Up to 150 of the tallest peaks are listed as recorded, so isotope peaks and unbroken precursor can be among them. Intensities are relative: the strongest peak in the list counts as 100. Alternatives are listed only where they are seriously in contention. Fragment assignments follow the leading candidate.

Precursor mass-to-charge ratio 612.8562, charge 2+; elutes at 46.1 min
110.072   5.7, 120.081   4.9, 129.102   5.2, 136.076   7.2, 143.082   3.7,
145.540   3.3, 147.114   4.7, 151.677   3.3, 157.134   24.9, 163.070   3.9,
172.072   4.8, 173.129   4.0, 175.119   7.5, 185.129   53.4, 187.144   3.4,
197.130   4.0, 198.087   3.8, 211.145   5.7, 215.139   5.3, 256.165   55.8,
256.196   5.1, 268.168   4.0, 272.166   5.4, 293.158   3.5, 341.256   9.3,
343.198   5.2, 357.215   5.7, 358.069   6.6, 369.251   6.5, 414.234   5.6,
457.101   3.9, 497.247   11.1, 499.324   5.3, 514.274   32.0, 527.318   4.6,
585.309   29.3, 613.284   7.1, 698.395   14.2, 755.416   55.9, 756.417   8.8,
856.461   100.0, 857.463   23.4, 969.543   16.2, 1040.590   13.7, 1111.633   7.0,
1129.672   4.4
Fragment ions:
* 175.119 = y1+ +R
* 514.274 = y5+
* 585.309 = y6+ +A
* 293.158 = y6++
* 698.395 = y7+ +I
* 755.416 = y8+ +G
* 856.461 = y9+ +T
* 969.543 = y10+ +I
* 1040.590 = y11+ +A
* 1111.633 = y12+ +A
* 185.129 = b2+ +IA
* 256.165 = b3+ +A
* 369.251 = b4+ +I
* 527.318 = b6+ +TG
* 497.247 = y5-NH3+
* 157.134 = a2+
* 341.256 = a4+
* 499.324 = a6+
* 143.082 = internal-AA
* 187.144 = internal-IT-CO
* 197.130 = internal-IT-H2O
* 215.139 = internal-IT
* 343.198 = internal-AITG
* 357.215 = internal-AAIT
* 756.417 = y8+ M+1
* 857.463 = y9+ M+1
ID: IAAITGIAPGGQR
Assignment confidence: very high, 99%
Mass error: -0.6 ppm; Bonds covered: 9 of 12; Species: Homo sapiens; Residues the ladder does not order: P9-Q12

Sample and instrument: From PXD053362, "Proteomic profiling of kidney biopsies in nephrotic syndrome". The sample originates from Homo sapiens. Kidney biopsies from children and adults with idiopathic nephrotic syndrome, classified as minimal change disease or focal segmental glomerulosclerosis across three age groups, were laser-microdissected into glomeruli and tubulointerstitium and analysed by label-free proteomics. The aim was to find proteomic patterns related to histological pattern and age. Experimental condition: material: laser-microdissected kidney biopsy tissue (FFPE); clinical group: idiopathic nephrotic syndrome. Protease for the digest: trypsin. Setup: Orbitrap Exploris 480, HCD.